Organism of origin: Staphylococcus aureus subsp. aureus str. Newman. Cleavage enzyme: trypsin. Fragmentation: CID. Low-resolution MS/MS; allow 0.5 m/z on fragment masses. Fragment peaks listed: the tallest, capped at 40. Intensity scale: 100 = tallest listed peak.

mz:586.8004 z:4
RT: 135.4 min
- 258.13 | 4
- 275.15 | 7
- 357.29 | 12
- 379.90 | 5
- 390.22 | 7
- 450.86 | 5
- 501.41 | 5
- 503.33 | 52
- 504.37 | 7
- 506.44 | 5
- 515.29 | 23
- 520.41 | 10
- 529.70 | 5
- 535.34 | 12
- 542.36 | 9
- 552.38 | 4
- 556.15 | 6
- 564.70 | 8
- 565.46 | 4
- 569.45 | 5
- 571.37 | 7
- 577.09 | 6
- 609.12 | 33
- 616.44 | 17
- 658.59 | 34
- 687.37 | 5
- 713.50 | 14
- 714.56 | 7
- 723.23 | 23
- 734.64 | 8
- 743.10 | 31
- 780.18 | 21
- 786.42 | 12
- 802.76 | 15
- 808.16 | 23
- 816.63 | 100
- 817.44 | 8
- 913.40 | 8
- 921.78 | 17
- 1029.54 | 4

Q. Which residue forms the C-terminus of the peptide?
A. K = lysine.

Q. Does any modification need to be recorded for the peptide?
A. No, nothing to report.

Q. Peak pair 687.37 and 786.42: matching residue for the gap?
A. Here the gap is 99.05, a match for valine (V) with its residue mass of 99.07.

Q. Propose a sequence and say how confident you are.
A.
1) AEHSFDVNEVIKDFPILDQK - near certain

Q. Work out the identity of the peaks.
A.
y2-NH3: 258.13
y2: 275.15
y6^2: 357.29
y3: 390.22
b8^2: 450.86
y4: 503.33
y4 13C: 504.37
b9^2: 515.29
y13^3: 520.41
y9^2: 552.38
b10^2: 564.70
y10^2: 609.12
y5: 616.44
y11^2: 658.59
b6: 687.37
y6: 713.50
y6 13C: 714.56
y12^2: 723.23
b13^2: 743.10
y13^2: 780.18
b7: 786.42
b14^2: 816.63
b16^2: 921.78
b9: 1029.54

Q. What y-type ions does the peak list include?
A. y2, y3, y4, y5, y6, y9, y10, y11, y12 and y13.

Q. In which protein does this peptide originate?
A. Probable cysteine desulfurase (csd, P63518), residues 2 to 21.

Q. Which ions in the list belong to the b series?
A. b6, b7, b8, b9, b10, b13, b14 and b16.